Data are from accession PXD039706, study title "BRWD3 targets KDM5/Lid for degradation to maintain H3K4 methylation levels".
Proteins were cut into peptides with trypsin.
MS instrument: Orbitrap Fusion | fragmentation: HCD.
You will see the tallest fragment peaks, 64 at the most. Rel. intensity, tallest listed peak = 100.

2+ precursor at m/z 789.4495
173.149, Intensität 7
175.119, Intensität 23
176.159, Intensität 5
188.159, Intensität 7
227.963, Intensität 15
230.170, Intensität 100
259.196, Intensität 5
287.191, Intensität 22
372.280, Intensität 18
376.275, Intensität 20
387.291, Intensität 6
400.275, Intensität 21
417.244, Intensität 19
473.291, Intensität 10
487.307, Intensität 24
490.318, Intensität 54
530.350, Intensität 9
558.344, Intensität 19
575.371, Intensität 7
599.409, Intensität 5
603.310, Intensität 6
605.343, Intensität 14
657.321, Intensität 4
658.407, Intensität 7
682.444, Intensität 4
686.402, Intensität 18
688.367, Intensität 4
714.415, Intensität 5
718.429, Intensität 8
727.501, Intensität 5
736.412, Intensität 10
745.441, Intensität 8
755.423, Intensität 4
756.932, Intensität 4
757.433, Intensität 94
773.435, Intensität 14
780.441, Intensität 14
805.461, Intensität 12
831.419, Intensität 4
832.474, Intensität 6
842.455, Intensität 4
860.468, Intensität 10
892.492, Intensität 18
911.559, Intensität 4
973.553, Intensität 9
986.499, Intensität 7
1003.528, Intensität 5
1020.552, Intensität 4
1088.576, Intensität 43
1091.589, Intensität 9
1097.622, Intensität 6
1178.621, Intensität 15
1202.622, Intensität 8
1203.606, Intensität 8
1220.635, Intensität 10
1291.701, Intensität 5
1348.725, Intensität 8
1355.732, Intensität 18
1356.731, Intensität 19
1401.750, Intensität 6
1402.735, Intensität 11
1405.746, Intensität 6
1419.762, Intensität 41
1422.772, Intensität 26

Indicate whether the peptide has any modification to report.
Yes, specifically a TMT 6/10/11-plex tag on the N-terminus and a TMT 6/10/11-plex tag on K11.

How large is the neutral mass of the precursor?
Take the m/z, subtract 1.00728, multiply what remains by 2, and you get 1576.884 Da.

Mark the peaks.
376.28 = y(1), 490.32 = y(2), 605.34 = y(3), 718.43 = y(4), 805.46 = y(5), 892.49 = y(6), 1020.55 = y(7), 1091.59 = y(8), 1178.62 = y(9), 1291.70 = y(10), 287.19 = b(1), 400.28 = b(2), 487.31 = b(3), 558.34 = b(4), 686.40 = b(5), 773.44 = b(6), 860.47 = b(7), 973.55 = b(8), 1088.58 = b(9), 1202.62 = b(10), 473.29 = y(2)-NH3, 1003.53 = y(7)-NH3, 755.42 = b(6)-H2O, 842.46 = b(7)-H2O, 259.20 = a(1), 372.28 = a(2), 530.35 = a(4), 658.41 = a(5), 745.44 = a(6), 832.47 = a(7), 780.44 = prec-H2O²⁺, 230.17 = intact tag

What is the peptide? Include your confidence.
1. [+229.1629]-GLSAQSSLDNK[+229.1629] - 0.99

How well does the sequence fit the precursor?
Taking 789.4486 as the calculated m/z, the error equals +1.2 ppm.

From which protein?
DNAation factor-related protein 2, isoform B (Drep2, A8DY77), residues 247 to 257; the same sequence is also encoded elsewhere (other genes: 1).

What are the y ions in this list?
y1, y2, y3, y4, y5, y6, y7, y8, y9 and y10.